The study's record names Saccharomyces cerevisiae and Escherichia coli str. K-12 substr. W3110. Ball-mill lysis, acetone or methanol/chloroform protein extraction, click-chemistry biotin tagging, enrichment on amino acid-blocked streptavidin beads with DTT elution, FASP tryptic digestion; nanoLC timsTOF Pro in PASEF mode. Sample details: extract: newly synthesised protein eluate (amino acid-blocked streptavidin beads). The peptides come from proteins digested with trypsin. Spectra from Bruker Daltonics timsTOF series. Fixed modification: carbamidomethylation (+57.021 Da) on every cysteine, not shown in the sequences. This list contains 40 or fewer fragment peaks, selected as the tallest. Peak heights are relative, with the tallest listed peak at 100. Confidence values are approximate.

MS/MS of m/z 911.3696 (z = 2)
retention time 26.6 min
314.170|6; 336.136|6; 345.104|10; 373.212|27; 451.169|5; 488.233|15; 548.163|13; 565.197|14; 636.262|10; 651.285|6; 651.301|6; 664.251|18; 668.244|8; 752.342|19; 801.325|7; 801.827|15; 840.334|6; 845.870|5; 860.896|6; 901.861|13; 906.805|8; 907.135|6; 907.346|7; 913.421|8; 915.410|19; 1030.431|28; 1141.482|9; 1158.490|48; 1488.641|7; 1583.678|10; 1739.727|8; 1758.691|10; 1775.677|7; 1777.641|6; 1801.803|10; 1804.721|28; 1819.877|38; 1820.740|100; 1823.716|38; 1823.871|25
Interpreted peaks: y3 373.212; y4 488.233; y5 651.301; y6 752.342; y7 915.410; y8 1030.431; y9 1158.490; y13^2 801.325; b5 565.197; b6 664.251; b8 907.346; y9-NH3 1141.482; y13-H2O 1583.678; b5-NH3 548.163; a6 636.262; internal NDD 345.104
Matches:
  GYNDDVQDYTYDPEK (99%)
Explained intensity: 41%
Bonds covered: 9 of 14
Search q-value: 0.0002
Organism: Escherichia coli
Cleavage: one end was not made by the enzyme
Order not fixed by the main ion series: G1-Y2, N3-D5, P13-K15